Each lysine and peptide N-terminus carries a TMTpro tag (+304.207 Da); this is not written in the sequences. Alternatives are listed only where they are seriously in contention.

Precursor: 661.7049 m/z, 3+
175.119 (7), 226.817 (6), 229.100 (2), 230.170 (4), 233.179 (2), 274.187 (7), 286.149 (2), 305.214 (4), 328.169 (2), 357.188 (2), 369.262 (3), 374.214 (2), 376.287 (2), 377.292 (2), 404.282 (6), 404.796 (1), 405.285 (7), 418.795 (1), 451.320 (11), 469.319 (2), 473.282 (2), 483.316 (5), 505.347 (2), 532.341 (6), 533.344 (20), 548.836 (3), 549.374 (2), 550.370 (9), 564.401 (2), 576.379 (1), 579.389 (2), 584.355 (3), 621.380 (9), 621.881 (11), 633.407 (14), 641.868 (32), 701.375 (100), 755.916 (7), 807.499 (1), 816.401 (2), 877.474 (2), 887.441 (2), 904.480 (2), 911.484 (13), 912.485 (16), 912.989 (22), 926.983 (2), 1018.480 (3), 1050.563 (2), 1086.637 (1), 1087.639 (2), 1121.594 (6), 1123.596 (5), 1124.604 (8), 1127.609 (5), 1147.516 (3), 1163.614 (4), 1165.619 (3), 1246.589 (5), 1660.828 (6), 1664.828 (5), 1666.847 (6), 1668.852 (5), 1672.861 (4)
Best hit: KVEMADPMVAQR
Estimated confidence: very high, 99%
Modified residues: only the fixed ones; Formula: C73[13C]14H149N19[15N]4O24S2; Error: -0.5 ppm; Matched intensity: 44%; Bond coverage: 9 of 11; Neutral mass: 1982.093 Da
What each peak is:
- y1, 175.119
- y3, 374.214
- y4, 473.282
- y6, 701.375
- y7, 816.401
- y8, 887.441
- y9, 1018.480
- y10, 1147.516
- y11, 1246.589
- b1++, 369.262
- b2++, 418.795
- b3++, 483.316
- b4++, 548.836
- b5++, 584.355
- b6++, 641.868
- b8++, 755.916
- y2-NH3, 286.149
- y3-NH3, 357.188
- int(PM), 229.100
- int(PMV), 328.169
- cleaved tag, 305.214

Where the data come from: Proteolytic enzyme: trypsin. Run on Orbitrap Fusion Lumos.